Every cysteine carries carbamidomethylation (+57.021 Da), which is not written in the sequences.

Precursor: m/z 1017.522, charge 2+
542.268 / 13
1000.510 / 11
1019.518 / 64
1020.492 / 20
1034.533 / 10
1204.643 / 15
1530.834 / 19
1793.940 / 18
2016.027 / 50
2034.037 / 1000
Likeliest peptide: GPSFDVQVGLHELLGHGSGK [tentative, 60%]
Assigned peaks: y6 542.268, b10 1000.510, y10 1034.533, y12 1204.643, y15 1530.834, precursor 2034.037

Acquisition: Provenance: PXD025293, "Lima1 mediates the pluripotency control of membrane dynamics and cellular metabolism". organism=Mus musculus. The sample: treatment: proximity-dependent biotinylation of Lima1 interactors; extract: anti-biotin antibody enrichment of biotinylated peptides. Proteins were proteolysed with trypsin. Note that the instrument was timsTOF Pro. Fragment m/z values are singly charged equivalents where a charge could be assigned, and as recorded otherwise.